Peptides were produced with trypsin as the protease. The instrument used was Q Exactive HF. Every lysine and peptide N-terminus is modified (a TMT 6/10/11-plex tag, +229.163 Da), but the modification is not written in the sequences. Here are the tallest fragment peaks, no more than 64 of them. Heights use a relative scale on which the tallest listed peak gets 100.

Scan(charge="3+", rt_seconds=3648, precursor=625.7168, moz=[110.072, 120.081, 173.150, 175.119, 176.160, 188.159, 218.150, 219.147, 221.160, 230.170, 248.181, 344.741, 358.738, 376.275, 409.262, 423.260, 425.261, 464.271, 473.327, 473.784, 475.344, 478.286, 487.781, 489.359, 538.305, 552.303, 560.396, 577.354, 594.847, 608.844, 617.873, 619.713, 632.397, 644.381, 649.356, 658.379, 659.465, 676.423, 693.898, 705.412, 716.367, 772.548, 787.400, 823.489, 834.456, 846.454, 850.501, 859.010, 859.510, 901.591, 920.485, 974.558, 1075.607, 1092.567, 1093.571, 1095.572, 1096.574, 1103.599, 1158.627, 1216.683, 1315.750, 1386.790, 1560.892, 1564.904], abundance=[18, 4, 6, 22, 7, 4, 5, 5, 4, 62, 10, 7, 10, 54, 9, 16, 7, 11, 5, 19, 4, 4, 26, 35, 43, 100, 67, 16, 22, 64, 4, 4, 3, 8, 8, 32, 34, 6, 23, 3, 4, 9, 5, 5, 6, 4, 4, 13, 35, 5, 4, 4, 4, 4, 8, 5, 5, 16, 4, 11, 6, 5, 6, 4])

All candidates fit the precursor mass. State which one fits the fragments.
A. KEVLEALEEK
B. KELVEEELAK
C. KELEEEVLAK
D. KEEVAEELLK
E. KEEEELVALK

Answer: E

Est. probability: 99%
What each peak is:
230.170 → tag ion
358.738 → b2²⁺
376.275 → y1
423.260 → b3²⁺
487.781 → b4²⁺
489.359 → y2
552.303 → b5²⁺
560.396 → y3
608.844 → b6²⁺
619.713 → parent-H2O³⁺
658.379 → b7²⁺
659.465 → y4
693.898 → b8²⁺
772.548 → y5
901.591 → y6
974.558 → b4
1075.607 → a5
1103.599 → b5
1216.683 → b6
1315.750 → b7
1386.790 → b8